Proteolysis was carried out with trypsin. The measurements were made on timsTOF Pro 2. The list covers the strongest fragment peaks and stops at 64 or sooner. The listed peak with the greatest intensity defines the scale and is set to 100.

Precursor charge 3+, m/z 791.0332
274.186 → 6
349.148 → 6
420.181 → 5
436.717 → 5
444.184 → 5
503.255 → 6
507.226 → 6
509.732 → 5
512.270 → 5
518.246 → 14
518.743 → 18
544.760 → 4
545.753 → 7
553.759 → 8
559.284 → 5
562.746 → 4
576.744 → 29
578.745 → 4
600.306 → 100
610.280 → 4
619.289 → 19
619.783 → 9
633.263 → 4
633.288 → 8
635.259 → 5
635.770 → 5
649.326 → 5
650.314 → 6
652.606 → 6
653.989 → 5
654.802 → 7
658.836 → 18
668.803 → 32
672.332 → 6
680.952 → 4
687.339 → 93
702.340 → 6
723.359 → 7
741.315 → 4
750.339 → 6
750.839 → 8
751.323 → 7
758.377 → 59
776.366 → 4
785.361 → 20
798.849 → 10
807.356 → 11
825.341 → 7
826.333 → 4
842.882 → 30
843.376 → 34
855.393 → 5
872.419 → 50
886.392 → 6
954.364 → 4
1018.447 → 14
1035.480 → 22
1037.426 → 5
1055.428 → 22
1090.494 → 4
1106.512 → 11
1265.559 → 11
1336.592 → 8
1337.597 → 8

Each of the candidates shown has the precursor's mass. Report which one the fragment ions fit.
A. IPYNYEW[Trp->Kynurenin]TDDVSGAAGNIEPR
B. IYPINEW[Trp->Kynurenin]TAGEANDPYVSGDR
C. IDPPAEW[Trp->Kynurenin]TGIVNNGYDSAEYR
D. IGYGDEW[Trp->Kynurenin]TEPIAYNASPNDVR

Candidate D. The counts of b and y ions that match are 0 for A, 0 for B, 0 for C and 18 for D.

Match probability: 90%
Explained peaks: 274.186 (y2), 503.255 (y4), 600.306 (y5), 687.339 (y6), 758.377 (y7), 872.419 (y8), 436.717 (y8++), 1035.480 (y9), 518.246 (y9++), 1106.512 (y10), 553.759 (y10++), 658.836 (y12++), 723.359 (y13++), 635.259 (b6), 825.341 (b7), 1055.428 (b9), 1265.559 (b11), 1336.592 (b12), 855.393 (y8-NH3), 1018.447 (y9-NH3), 509.732 (y9-NH3++), 544.760 (y10-H2O++), 650.314 (y12-NH3++), 1037.426 (b9-H2O), 785.361 (precursor-NH3+++), 349.148 (int(AYN)), 559.284 (int(PIAYN)), 518.743 (y9++ 13C), 1337.597 (b12 13C)